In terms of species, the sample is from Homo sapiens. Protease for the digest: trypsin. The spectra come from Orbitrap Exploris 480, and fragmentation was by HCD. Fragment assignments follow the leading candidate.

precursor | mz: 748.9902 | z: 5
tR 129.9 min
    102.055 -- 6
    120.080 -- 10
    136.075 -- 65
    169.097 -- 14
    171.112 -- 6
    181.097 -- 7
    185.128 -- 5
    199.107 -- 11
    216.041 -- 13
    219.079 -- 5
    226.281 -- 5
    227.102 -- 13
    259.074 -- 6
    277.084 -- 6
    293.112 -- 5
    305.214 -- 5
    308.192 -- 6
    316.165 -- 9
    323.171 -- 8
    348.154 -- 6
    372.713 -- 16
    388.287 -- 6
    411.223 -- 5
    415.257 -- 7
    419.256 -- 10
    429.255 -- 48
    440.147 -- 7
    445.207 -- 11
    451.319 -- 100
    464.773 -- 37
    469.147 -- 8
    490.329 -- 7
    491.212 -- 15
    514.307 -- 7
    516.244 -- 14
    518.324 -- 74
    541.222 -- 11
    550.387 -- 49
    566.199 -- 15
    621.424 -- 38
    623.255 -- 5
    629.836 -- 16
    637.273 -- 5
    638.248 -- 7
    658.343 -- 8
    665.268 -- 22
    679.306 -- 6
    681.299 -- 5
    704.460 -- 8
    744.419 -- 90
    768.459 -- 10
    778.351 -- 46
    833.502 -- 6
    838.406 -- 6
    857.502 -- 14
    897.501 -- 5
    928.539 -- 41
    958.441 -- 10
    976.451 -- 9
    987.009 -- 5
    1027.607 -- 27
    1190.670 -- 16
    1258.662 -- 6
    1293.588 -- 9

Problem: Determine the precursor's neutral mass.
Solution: From (m/z − 1.00728) × 5 we get 3739.915 Da.

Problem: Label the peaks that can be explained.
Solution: 451.319 y1, 744.419 b4, 518.324 b2, 136.075 immonium Y, 550.387 y2, 778.351 int(PPQY(ph)VL), 928.539 b6, 621.424 y3, 1027.607 b7, 665.268 int(PPQY(ph)V), 629.836 y8^2+, 1190.670 b8, 566.199 int(PPQY(ph)), 491.212 int(PTYE), 857.502 b5, 169.097 int(PA), 516.244 int(PAFEA), 227.102 int(PE), 216.041 immonium Y(ph), 445.207 int(PAFE), 199.107 int(PT), 768.459 y4, 419.256 b1, 120.080 immonium F, 316.165 int(PAF), 469.147 int(PQY(ph)), 704.460 y4-64, 323.171 int(PPQ), 440.147 int(YEM(ox)), 181.097 int(PT-18), 638.248 int(PTYEM(ox)), 490.329 a2, 833.502 y5-64, 1258.662 y8, 102.055 immonium E, 171.112 int(AV), 348.154 int(AFE), 259.074 int(EM(ox)-18), 277.084 int(EM(ox)), 897.501 y5, 185.128 int(IA), 411.223 int(PEIA), 305.214 tag ion, 293.112 int(YE), 219.079 int(M(ox)A), 681.299 int(PQY(ph)VL)

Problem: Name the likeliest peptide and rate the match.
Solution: (tmtpro)-NVPEIAVYPAFEAPPQY(ph)VLPTYEM(ox)AVK(tmtpro) (95%)

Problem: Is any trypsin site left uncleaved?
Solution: Missed sites: 0.

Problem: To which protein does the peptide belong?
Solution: Lysosomal-associated transmembrane protein 4A (LAPTM4A, Q15012), residues 194 to 220.